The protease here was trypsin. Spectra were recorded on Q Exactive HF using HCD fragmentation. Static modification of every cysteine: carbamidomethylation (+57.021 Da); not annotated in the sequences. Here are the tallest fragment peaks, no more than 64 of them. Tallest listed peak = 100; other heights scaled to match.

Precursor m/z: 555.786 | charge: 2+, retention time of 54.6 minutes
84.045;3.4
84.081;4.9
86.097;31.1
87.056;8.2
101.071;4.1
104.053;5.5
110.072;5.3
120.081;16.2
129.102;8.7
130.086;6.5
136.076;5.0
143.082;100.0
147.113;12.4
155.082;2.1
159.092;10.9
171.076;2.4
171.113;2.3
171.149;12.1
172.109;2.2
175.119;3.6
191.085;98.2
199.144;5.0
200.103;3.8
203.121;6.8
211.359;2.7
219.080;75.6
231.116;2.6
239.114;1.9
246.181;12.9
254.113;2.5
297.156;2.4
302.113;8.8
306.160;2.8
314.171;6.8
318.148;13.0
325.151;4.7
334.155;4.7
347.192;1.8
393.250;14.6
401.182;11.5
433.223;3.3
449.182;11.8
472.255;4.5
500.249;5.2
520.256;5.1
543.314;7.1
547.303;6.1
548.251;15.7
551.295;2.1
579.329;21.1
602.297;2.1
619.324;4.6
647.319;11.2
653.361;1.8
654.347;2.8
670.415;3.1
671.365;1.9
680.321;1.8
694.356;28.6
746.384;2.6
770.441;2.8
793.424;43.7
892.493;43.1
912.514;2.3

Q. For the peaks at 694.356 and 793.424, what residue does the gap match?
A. A gap of 99.068 fits valine (V), residue mass 99.068.

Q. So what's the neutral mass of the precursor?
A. Subtract 1.00728 from the m/z and multiply the result by 2: 1109.557 Da.

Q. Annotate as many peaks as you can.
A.
y1 +K 147.113
y2 +V 246.181
y3 +F 393.250
y4 +W 579.329
y5 +D 694.356
y6 +V 793.424
y7 +V 892.493
b2 +SM 219.080
b3 +V 318.148
y1-H2O 129.102
y1-NH3 130.086
a2 191.085
VV-CO internal 171.149
VV internal 199.144
MV-CO internal 203.121
MV internal 231.116
DW internal 302.113
WF-CO internal 306.160
VVD internal 314.171
WF internal 334.155
VDW internal 401.182
WFV internal 433.223
DWF internal 449.182
VVDW internal 500.249
VDWF internal 548.251
Imm-K-NH3 84.081
Imm-M 104.053
Imm-F 120.081
Imm-W 159.092

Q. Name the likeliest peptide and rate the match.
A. SMVVDWFVK - 0.99